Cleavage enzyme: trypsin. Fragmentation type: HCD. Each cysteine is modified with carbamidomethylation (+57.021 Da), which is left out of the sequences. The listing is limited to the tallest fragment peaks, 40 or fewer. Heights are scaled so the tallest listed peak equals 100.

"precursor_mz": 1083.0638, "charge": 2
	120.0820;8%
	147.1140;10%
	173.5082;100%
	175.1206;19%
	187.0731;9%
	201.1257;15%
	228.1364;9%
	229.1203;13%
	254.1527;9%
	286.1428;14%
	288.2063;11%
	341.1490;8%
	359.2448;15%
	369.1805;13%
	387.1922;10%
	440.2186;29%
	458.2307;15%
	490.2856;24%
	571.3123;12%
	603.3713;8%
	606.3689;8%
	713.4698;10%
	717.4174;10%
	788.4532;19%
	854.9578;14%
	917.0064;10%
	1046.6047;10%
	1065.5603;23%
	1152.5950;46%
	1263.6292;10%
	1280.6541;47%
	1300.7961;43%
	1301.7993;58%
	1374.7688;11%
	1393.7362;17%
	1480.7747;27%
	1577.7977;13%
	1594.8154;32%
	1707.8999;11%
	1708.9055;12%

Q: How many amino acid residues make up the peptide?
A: It contains 20 residues.

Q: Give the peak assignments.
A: [(175.1206, "y1 +R"), (288.2063, "y2 +I"), (359.2448, "y3 +A"), (490.2856, "y4 +M"), (603.3713, "y5 +I"), (717.4174, "y6 +N"), (788.4532, "y7 +A"), (1065.5603, "y9 +NY"), (1152.5950, "y10 +S"), (1280.6541, "y11 +Q"), (1393.7362, "y12 +L"), (1480.7747, "y13 +S"), (1594.8154, "y14 +N"), (1707.8999, "y15 +L"), (187.0731, "b2 +DA"), (286.1428, "b3 +V"), (387.1922, "b4 +T"), (458.2307, "b5 +A"), (571.3123, "b6 +L"), (1263.6292, "y11-NH3"), (1577.7977, "y14-NH3"), (369.1805, "b4-H2O"), (440.2186, "b5-H2O"), (201.1257, "internal VT"), (228.1364, "internal LN"), (1708.9055, "y15 isotope")]

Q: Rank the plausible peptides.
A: {"DAVTALNSLQSNYANIMAIR": "near certain"}